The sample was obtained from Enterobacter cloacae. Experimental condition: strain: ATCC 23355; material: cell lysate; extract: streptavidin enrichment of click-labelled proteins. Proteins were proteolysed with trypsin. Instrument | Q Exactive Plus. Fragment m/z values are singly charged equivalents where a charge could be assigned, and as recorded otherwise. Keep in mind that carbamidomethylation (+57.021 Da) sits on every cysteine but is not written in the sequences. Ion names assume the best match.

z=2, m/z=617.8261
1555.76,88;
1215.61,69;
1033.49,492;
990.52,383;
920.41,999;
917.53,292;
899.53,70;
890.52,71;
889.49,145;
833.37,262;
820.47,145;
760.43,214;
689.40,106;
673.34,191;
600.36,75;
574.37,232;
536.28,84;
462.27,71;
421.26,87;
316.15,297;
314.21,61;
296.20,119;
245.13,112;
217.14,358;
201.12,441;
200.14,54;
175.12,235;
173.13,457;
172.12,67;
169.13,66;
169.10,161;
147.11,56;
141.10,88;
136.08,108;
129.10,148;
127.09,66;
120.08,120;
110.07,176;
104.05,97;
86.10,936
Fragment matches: y1 (175.12), y4 (462.27), y6 (689.40), y7 (760.43), y9 (990.52), b2 (245.13), a2 (217.14), immonium L/I (86.10), immonium M (104.05)
First choice: MLTEANLSSLR, 0.99
Share of listed intensity explained: 30%; Bond coverage: 5 of 10; Measured neutral mass: 1233.638 Da